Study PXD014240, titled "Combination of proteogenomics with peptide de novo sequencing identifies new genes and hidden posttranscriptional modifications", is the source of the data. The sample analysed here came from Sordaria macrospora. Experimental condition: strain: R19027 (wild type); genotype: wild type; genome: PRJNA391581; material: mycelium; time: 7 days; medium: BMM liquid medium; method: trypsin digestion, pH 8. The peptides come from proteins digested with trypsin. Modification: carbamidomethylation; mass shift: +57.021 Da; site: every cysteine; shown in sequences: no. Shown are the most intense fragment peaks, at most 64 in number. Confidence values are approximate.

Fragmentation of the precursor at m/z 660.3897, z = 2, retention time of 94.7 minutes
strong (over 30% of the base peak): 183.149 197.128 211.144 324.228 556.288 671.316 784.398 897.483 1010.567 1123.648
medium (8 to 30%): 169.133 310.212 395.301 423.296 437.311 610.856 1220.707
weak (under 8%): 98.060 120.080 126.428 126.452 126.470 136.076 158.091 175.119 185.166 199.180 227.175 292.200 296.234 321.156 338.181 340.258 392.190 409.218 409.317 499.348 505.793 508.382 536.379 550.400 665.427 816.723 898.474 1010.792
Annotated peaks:
y1 +R 175.119
y2 +Y 338.181
y3 +A 409.218
y4 +F 556.288
y5 +D 671.316
y6 +L 784.398
y7 +L 897.483
y8 +L 1010.567
y9 +L 1123.648
y10 +P 1220.707
y10^2 610.856
b2 +VP 197.128
b3 +L 310.212
b4 +L 423.296
b5 +L 536.379
y1-17 158.091
y2-17 321.156
y3-17 392.190
b3-18 292.200
a2 169.133
a4 395.301
a5 508.382
internal PL-28 183.149
internal LL-28 199.180
internal PL 211.144
internal LL 227.175
internal PLL 324.228
internal LLL 340.258
internal PLLL 437.311
internal PLLLL 550.400
internal PLLLLD 665.427
imm(F) 120.080
imm(Y) 136.076
Possible identities:
1. VPLLLLDFAYR 99%
Bonds covered: 10 of 10; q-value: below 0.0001; Stretches of unproven order: none